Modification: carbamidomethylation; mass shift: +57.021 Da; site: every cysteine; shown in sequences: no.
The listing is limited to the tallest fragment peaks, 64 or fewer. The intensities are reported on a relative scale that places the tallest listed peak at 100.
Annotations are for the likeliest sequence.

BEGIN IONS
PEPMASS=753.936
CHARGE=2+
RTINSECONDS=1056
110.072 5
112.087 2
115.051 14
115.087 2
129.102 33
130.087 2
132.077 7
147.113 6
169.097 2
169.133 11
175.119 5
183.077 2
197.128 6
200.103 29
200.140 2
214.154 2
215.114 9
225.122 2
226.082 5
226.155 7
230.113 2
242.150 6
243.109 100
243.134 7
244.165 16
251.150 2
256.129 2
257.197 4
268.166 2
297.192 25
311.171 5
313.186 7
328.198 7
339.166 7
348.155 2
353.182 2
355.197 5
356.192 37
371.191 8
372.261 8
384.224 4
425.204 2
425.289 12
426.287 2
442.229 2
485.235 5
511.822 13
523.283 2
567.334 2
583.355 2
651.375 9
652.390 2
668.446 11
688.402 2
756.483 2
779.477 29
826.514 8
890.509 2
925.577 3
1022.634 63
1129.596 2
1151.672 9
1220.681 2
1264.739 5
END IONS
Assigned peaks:
115.05,b1
129.10,y1-H2O
130.09,y1-NH3
147.11,y1
169.10,int. PA
169.13,int. PV-CO
197.13,int. PV
200.14,int. AK
214.15,int. QL-CO
215.11,a2
225.12,int. LE-H2O
226.08,b2-NH3
226.16,y2-H2O
242.15,int. QL
243.11,b2
243.13,int. LE
244.17,y2
256.13,int. ASP
257.20,int. KK
268.17,int. PVA
297.19,int. PAK
328.20,a3
339.17,b3-NH3
353.18,int. QLE-H2O
355.20,int. PVAS
356.19,b3
371.19,int. QLE
372.26,y3
384.22,int. SPAK
425.29,int. PAKK
485.24,b4
511.82,y10^2+
523.28,int. PVASPA
567.33,y11-H2O^2+
668.45,y6
688.40,y13-NH3^2+
826.51,y8
925.58,y9
1022.63,y10
1151.67,y11
Peptide: (+43.01)-AQLEPVASPAKKPK
How sure: 99%
Close rivals: none found
PTMs: carbamylation on the N-terminus | Chemical formula: C67H115N19O20 | Monoisotopic mass: 1505.8566 Da | Matched intensity: 78% | Bond coverage: 10 of 13 | Precursor neutral mass: 1505.857 Da | Order not fixed by the main ion series: A7-S8, P9-K11

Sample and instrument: Species of origin: Homo sapiens. The sample: material: lung tissue; clinical group: lung squamous cell carcinoma tumor; method: label-free LC-MS/MS, Q Exactive, basic reversed-phase fractionation; fraction: bRPLC fraction 08. The digest was prepared with trypsin. Fragmentation was carried out by HCD.